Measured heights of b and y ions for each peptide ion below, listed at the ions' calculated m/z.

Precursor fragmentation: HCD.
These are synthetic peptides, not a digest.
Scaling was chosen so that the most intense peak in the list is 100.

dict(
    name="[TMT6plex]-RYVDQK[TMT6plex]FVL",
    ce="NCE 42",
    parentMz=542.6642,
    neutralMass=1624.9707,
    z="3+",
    mzs=np.array([382.219, 763.430, 193.639, 624.877, 446.248, 231.170, 386.271, 891.489, 275.171, 698.411, 132.102, 620.861, 863.555, 324.705, 648.403, 549.335, 978.582, 1240.714]),
    intensities=np.array([100.0, 22.0, 13.0, 13.0, 11.0, 10.0, 10.0, 8.0, 6.0, 6.0, 5.0, 5.0, 5.0, 4.0, 3.0, 2.0, 1.0, 1.0]),
    assignment=["b4++", "b4+", "b1++", "b6++", "b5++", "y2+", "b1+", "b5+", "b2++", "b7++", "y1+", "y8++", "y5+", "b3++", "b3+", "b2+", "y6+", "y8+"]
)

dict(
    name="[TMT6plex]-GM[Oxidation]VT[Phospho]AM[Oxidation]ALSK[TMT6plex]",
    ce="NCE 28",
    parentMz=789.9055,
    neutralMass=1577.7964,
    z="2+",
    mzs=np.array([865.501, 463.308, 376.276, 647.429, 576.392, 434.227, 533.295, 794.464, 287.192, 1116.503, 785.347, 714.310, 932.382, 1046.516]),
    intensities=np.array([100.0, 96.0, 86.0, 70.0, 52.0, 47.0, 47.0, 36.0, 31.0, 16.0, 13.0, 12.0, 10.0, 6.0]),
    assignment=["y6+", "y2+", "y1+", "y4+", "y3+", "b2+", "b3+", "y5+", "b1+", "b8+", "b5+", "b4+", "b6+", "y7+"]
)

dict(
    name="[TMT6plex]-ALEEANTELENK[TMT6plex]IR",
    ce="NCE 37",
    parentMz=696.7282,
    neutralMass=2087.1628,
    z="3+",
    mzs=np.array([672.377, 175.119, 501.319, 301.207, 743.414, 543.334, 380.256, 957.533, 894.489, 958.504, 857.457, 414.291, 708.904, 837.947, 1087.547, 673.385, 773.425, 1001.630, 888.546, 759.504, 900.991, 1130.673, 1345.764, 1231.721, 1416.801, 616.364, 1329.674, 288.203, 565.840, 444.777, 1545.843, 1200.631, 1674.886, 323.234, 1443.716]),
    intensities=np.array([100.0, 77.0, 75.0, 72.0, 69.0, 68.0, 60.0, 60.0, 56.0, 54.0, 49.0, 45.0, 43.0, 39.0, 39.0, 35.0, 35.0, 32.0, 31.0, 28.0, 26.0, 22.0, 21.0, 18.0, 18.0, 15.0, 13.0, 11.0, 11.0, 10.0, 10.0, 9.0, 5.0, 4.0, 4.0]),
    assignment=["b4+", "y1+", "y6++", "b1+", "b5+", "b3+", "y4++", "b13++", "y13++", "b7+", "b6+", "b2+", "y10++", "y12++", "b8+", "y9++", "y11++", "y6+", "y5+", "y4+", "b12++", "y7+", "y9+", "y8+", "y10+", "y8++", "b10+", "y2+", "y7++", "y5++", "y11+", "b9+", "y12+", "y3++", "b11+"]
)

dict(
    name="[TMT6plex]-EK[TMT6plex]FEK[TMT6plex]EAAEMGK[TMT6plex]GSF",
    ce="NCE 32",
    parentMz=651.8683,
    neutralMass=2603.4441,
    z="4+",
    mzs=np.array([584.005, 724.419, 627.685, 540.990, 493.632, 517.311, 855.460, 646.692, 166.086, 875.503, 496.794, 358.739, 984.502, 359.213, 667.398, 775.463, 428.233, 749.420, 1055.539, 450.618, 765.778, 784.785, 1126.576, 432.273, 253.118, 739.945, 806.942, 810.982, 813.796, 675.423, 310.140, 969.534, 104.051, 492.755]),
    intensities=np.array([100.0, 47.0, 44.0, 36.0, 34.0, 32.0, 25.0, 22.0, 19.0, 17.0, 16.0, 13.0, 12.0, 11.0, 11.0, 9.0, 8.0, 8.0, 8.0, 7.0, 7.0, 7.0, 7.0, 6.0, 5.0, 5.0, 5.0, 5.0, 5.0, 4.0, 3.0, 3.0, 2.0, 2.0]),
    assignment=["b9+++", "y5+", "b10+++", "b8+++", "b6+++", "b7+++", "y6+", "b11+++", "y1+", "b9++", "b4++", "b2++", "y7+", "b1+", "y4+", "b7++", "y6++", "y14+++", "y8+", "b5+++", "b12+++", "b13+++", "y9+", "b3++", "y2+", "b6++", "y11++", "b8++", "b14+++", "b5++", "y3+", "b11++", "imm M", "y7++"]
)

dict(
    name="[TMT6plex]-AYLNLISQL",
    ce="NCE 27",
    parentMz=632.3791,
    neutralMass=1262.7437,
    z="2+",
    mzs=np.array([804.482, 917.566, 691.398, 347.193, 1004.598, 260.160, 577.355, 464.271, 460.277, 1132.656, 132.102, 301.207]),
    intensities=np.array([100.0, 84.0, 51.0, 36.0, 26.0, 19.0, 6.0, 4.0, 3.0, 2.0, 1.0, 1.0]),
    assignment=["b5+", "b6+", "b4+", "y3+", "b7+", "y2+", "b3+", "b2+", "y4+", "b8+", "y1+", "b1+"]
)

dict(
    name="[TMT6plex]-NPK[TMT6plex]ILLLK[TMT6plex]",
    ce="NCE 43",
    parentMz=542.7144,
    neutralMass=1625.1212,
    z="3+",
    mzs=np.array([641.965, 344.213, 376.276, 512.850, 489.360, 456.308, 602.444, 399.766, 569.392, 715.528, 828.612, 625.934, 911.608, 593.439, 1024.692, 441.266, 1137.776]),
    intensities=np.array([100.0, 84.0, 61.0, 58.0, 48.0, 46.0, 44.0, 41.0, 41.0, 35.0, 17.0, 12.0, 10.0, 4.0, 4.0, 3.0, 3.0]),
    assignment=["y7++", "b1+", "y1+", "b5++", "y2+", "b4++", "y3+", "b3++", "b6++", "y4+", "y5+", "b7++", "b4+", "y6++", "b5+", "b2+", "b6+"]
)

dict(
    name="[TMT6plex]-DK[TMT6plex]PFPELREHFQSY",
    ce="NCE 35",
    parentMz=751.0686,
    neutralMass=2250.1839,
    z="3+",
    mzs=np.array([345.197, 473.792, 351.731, 586.839, 182.081, 854.483, 1305.622, 954.004, 1079.527, 1549.743, 400.258, 269.113, 643.381, 702.455, 928.017, 721.432, 785.953, 992.046, 946.576, 397.172, 522.318, 544.240]),
    intensities=np.array([100.0, 54.0, 45.0, 42.0, 35.0, 24.0, 21.0, 20.0, 17.0, 17.0, 15.0, 14.0, 12.0, 10.0, 10.0, 8.0, 8.0, 6.0, 5.0, 4.0, 4.0, 4.0]),
    assignment=["b1+", "b4++", "b2++", "b6++", "y1+", "b10++", "y10+", "y13++", "y8+", "y12+", "b3++", "y2+", "b7++", "b2+", "b11++", "b8++", "b9++", "b12++", "b4+", "y3+", "b5++", "y4+"]
)

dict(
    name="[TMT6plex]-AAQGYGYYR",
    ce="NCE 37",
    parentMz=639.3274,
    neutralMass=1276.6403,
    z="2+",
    mzs=np.array([777.409, 175.119, 557.324, 940.473, 301.207, 977.448, 720.388, 372.244, 500.303, 1103.536, 906.410, 338.182, 558.267, 501.246]),
    intensities=np.array([100.0, 84.0, 53.0, 52.0, 49.0, 45.0, 34.0, 33.0, 32.0, 22.0, 19.0, 12.0, 9.0, 4.0]),
    assignment=["b6+", "y1+", "b4+", "b7+", "b1+", "y8+", "b5+", "b2+", "b3+", "b8+", "y7+", "y2+", "y4+", "y3+"]
)

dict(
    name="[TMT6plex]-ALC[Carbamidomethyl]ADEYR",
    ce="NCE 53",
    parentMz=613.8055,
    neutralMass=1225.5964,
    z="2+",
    mzs=np.array([175.119, 301.207, 338.182, 414.291, 574.322, 467.225, 760.386, 645.359, 582.252, 653.289, 813.320]),
    intensities=np.array([100.0, 97.0, 68.0, 48.0, 23.0, 20.0, 16.0, 6.0, 2.0, 2.0, 1.0]),
    assignment=["y1+", "b1+", "y2+", "b2+", "b3+", "y3+", "b5+", "b4+", "y4+", "y5+", "y6+"]
)

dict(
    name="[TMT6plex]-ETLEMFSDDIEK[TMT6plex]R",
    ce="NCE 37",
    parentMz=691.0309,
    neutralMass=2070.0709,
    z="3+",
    mzs=np.array([387.755, 445.269, 702.387, 266.692, 833.428, 175.119, 685.353, 1297.582, 359.213, 573.345, 856.940, 948.987, 1182.555, 331.213, 460.260, 806.416, 889.530, 980.496, 1091.589, 1238.658, 532.377, 1004.557, 749.874, 774.503, 1369.698, 619.833, 1498.741, 502.782, 1410.666, 1539.709]),
    intensities=np.array([100.0, 62.7, 59.3, 52.5, 37.3, 35.6, 30.5, 28.8, 23.7, 20.3, 20.3, 20.3, 20.3, 16.9, 16.9, 11.9, 11.9, 11.9, 11.9, 11.9, 10.2, 10.2, 8.5, 8.5, 8.5, 6.8, 5.1, 3.4, 3.4, 3.4]),
    assignment=["y4++", "y5++", "b4+", "y2++", "b5+", "y1+", "y9++", "b9+", "b1+", "b3+", "y12++", "b12++", "b8+", "y3++", "b2+", "y11++", "y5+", "b6+", "y7+", "y8+", "y2+", "y6+", "y10++", "y4+", "y9+", "y8++", "y10+", "y6++", "b10+", "b11+"]
)

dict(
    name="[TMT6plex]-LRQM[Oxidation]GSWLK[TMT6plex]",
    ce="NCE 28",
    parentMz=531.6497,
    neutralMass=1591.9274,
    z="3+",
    mzs=np.array([376.276, 489.360, 675.439, 552.795, 459.755, 609.337, 338.223, 416.239, 250.181, 819.493, 762.471, 314.211, 387.728, 499.355, 245.184, 625.847, 343.254]),
    intensities=np.array([100.0, 93.1, 37.9, 34.5, 23.0, 19.5, 17.2, 17.2, 13.8, 13.8, 12.6, 10.3, 8.0, 8.0, 6.9, 5.7, 4.6]),
    assignment=["y1+", "y2+", "y3+", "b7++", "b6++", "b8++", "y3++", "b5++", "b2++", "y5+", "y4+", "b3++", "b4++", "b2+", "y2++", "y8++", "b1+"]
)

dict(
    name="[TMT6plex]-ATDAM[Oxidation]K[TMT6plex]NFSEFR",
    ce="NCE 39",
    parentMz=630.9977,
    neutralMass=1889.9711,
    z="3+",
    mzs=np.array([322.187, 517.282, 175.119, 301.207, 588.319, 578.819, 402.255, 451.230, 538.262, 685.330, 603.831, 687.856, 785.403, 546.810, 720.881, 677.365, 735.354, 858.937]),
    intensities=np.array([100.0, 58.0, 43.0, 20.0, 13.0, 12.0, 8.0, 5.0, 5.0, 5.0, 4.0, 4.0, 4.0, 3.0, 3.0, 2.0, 1.0, 1.0]),
    assignment=["y2+", "b3+", "y1+", "b1+", "b4+", "y7++", "b2+", "y3+", "y4+", "y5+", "b7++", "y9++", "b10++", "b6++", "b9++", "b8++", "b5+", "b11++"]
)

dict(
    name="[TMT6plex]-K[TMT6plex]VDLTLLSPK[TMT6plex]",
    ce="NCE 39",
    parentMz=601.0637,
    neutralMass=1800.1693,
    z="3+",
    mzs=np.array([401.265, 473.328, 508.331, 564.873, 560.361, 621.415, 376.276, 673.445, 457.807, 237.168, 664.931, 786.529, 294.218, 801.523, 1000.660, 343.752, 887.576, 1015.655, 280.684, 587.428, 1128.739, 914.608, 686.497, 1241.823, 1328.855]),
    intensities=np.array([100.0, 69.0, 67.0, 59.0, 42.0, 27.0, 23.0, 20.0, 17.0, 12.0, 12.0, 8.0, 5.0, 5.0, 5.0, 4.0, 4.0, 4.0, 3.0, 3.0, 3.0, 2.0, 1.0, 1.0, 1.0]),
    assignment=["b3++", "y2+", "b5++", "b6++", "y3+", "b7++", "y1+", "y4+", "b4++", "y2++", "b8++", "y5+", "b1++", "b3+", "y7+", "b2++", "y6+", "b5+", "y3++", "b1+", "b6+", "b4+", "b2+", "b7+", "b8+"]
)

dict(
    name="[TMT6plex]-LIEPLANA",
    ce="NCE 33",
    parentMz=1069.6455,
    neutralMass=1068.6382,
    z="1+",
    mzs=np.array([585.381, 456.338, 343.254, 795.518, 485.272, 866.555, 682.434, 980.598, 275.135, 614.314, 204.098, 388.219]),
    intensities=np.array([100.0, 47.0, 46.0, 20.0, 18.0, 15.0, 10.0, 7.0, 3.0, 2.0, 1.0, 1.0]),
    assignment=["b3+", "b2+", "b1+", "b5+", "y5+", "b6+", "b4+", "b7+", "y3+", "y6+", "y2+", "y4+"]
)